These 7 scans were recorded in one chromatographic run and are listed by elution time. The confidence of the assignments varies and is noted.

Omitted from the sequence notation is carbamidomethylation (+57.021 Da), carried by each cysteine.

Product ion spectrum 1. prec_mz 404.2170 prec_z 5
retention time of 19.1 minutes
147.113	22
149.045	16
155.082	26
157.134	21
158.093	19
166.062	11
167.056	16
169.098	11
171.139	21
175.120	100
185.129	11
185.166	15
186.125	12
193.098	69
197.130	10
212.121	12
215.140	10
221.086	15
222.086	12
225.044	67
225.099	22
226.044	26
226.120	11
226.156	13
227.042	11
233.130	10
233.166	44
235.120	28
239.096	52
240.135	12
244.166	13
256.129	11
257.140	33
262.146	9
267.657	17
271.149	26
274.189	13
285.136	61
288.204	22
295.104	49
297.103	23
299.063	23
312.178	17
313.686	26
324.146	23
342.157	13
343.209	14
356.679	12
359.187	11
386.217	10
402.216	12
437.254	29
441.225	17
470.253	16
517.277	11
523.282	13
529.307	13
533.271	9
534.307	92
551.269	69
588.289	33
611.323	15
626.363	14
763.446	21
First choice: HFGKAPGTPHSHTKPYVR
Conf.: secure
PTMs: none
Intensity explained: 34%
Bond coverage: 9 of 17
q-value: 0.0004
Precursor neutral mass: 2016.049 Da
Residues whose order the peaks leave open: H1-F2, P6-H12, T13-K14
Peaks accounted for: y1-NH3 158.093, y1 175.120, internal-APG 226.120, internal-PGT 256.129, a2 257.140, b5-H2O²⁺ 262.146, y4²⁺ 267.657, b5²⁺ 271.149, y2 274.189, b2 285.136, b3-H2O 324.146, b3 342.157, y3 437.254, b4 470.253, y4-NH3 517.277, b5-H2O 523.282, y4 534.307, y6 763.446

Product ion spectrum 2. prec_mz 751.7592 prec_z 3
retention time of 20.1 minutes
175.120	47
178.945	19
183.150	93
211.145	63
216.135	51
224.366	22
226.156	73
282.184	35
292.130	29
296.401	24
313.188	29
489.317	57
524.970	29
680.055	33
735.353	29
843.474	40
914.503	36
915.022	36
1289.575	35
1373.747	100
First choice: SKPLAASPKPGALKESSDKVSR
Conf.: probable
PTMs: none
Intensity explained: 75%
Bond coverage: 7 of 21
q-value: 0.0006
Precursor neutral mass: 2252.256 Da
Residues whose order the peaks leave open: S1-K2, S7-K9, P10-D18, K19-S21
Peaks accounted for: y1 175.120, internal-PL-CO 183.150, internal-PL 211.145, b2 216.135, internal-KP 226.156, internal-PLA 282.184, b3 313.188, y4 489.317, y20³⁺ 680.055, y16²⁺ 843.474, y18²⁺ 914.503, y13 1373.747

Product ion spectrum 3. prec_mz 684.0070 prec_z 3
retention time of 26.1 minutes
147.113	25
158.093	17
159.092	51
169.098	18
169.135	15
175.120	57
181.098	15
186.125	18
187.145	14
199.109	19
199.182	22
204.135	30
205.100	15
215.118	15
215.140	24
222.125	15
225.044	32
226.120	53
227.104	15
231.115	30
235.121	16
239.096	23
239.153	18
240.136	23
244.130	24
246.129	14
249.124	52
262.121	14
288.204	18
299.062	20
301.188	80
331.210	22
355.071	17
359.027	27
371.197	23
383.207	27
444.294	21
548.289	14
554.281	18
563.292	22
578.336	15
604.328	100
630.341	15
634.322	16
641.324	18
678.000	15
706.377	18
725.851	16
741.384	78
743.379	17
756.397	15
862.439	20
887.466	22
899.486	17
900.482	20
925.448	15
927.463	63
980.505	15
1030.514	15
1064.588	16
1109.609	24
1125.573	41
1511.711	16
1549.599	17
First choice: EFDKKYNPTWHCIVGR
Conf.: probable
PTMs: only the fixed ones
Intensity explained: 39%
Bond coverage: 8 of 15
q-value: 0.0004
Precursor neutral mass: 2048.999 Da
Residues whose order the peaks leave open: E1-F2, D3-N7, P8-T9, V14-G15
Peaks accounted for: y1-NH3 158.093, W immonium 159.092, y1 175.120, y2-NH3 215.118, a2 249.124, y3 331.210, y6²⁺ 371.197, y4 444.294, y9-H2O²⁺ 554.281, y9²⁺ 563.292, y5 604.328, p-H2O³⁺ 678.000, y6 741.384, y14²⁺ 887.466, b7 925.448, y7 927.463, y9 1125.573

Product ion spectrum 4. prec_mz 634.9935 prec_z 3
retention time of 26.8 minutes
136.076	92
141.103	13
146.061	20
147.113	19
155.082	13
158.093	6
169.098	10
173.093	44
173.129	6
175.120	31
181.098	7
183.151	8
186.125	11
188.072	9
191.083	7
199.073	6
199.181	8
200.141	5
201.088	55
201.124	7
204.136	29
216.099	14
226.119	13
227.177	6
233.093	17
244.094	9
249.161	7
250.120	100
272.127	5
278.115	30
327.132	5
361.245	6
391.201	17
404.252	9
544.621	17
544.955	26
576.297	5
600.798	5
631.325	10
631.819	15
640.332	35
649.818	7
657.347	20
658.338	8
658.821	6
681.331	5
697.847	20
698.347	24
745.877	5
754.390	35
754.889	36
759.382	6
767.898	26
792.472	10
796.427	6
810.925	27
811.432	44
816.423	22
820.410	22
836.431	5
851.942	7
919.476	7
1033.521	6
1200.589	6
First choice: AEAPPLQREDSGTFSLGK
Conf.: probable
PTMs: none
Intensity explained: 25%
Bond coverage: 7 of 17
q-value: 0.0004
Precursor neutral mass: 1901.959 Da
Residues whose order the peaks leave open: A1-E2, P5-D10, S11-F14, S15-L16
Peaks accounted for: y1 147.113, a2 173.093, y2-H2O 186.125, b2 201.088, y2 204.136, b3 272.127, y4 404.252, y15³⁺ 544.621, y15³⁺+i 544.955, y14-NH3²⁺ 759.382, y14²⁺ 767.898, y8 796.427, y15²⁺ 816.423, y16²⁺ 851.942

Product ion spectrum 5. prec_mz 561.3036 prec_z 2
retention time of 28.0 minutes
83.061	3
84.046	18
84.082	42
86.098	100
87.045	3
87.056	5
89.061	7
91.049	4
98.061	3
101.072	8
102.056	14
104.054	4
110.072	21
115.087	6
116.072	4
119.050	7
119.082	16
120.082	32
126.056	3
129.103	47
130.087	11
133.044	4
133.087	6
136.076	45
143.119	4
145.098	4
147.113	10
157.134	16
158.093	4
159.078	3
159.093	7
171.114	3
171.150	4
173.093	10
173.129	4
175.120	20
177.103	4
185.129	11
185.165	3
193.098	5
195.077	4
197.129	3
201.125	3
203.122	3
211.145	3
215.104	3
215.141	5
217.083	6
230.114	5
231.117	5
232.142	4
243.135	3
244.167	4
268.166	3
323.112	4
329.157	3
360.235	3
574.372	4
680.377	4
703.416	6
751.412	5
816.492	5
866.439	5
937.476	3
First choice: LAADAGTFLSR
Conf.: secure
PTMs: none
Intensity explained: 33%
Bond coverage: 5 of 10
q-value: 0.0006
Precursor neutral mass: 1120.593 Da
Residues whose order the peaks leave open: L1-A2, G6-S10
Peaks accounted for: L/I immonium 86.098, F immonium 120.082, a2 157.134, y1-NH3 158.093, y1 175.120, b2 185.129, internal-AGT 230.114, y6 680.377, y7 751.412, y8 866.439, y9 937.476

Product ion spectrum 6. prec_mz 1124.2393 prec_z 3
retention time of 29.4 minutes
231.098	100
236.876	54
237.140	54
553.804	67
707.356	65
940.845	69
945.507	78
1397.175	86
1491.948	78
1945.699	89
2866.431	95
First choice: TEMKQEAPPSFLPPEASQLKTDRPQFQNR
Conf.: uncertain
Precursor neutral mass: 3369.696 Da
Peaks accounted for: b2 231.098, y7 945.507

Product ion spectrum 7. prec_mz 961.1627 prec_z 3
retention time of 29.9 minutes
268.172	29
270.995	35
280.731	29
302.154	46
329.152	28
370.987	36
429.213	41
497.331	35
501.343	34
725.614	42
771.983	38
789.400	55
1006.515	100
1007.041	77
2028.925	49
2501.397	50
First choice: QEAPPSFLPPEASQLKTDRPQFQNR
Conf.: uncertain
Precursor neutral mass: 2880.466 Da
Peaks accounted for: b3 329.152, internal-PPSF 429.213, y6 789.400, y17²⁺ 1006.515

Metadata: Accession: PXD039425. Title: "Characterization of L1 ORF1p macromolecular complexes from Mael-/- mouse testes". organism=Mus musculus. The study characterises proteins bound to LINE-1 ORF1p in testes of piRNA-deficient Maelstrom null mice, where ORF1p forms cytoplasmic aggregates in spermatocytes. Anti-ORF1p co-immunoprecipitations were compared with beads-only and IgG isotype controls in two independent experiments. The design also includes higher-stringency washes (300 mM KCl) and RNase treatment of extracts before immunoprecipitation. The sample: strain: C57BL/6; material: testis extract; genotype: Mael knockout; time: 3 months of age; treatment: anti-ORF1p immunoprecipitation; rnase treatment: none. Enzymatic digestion was performed using trypsin. The instrument was Q Exactive, and the fragmentation method was HCD.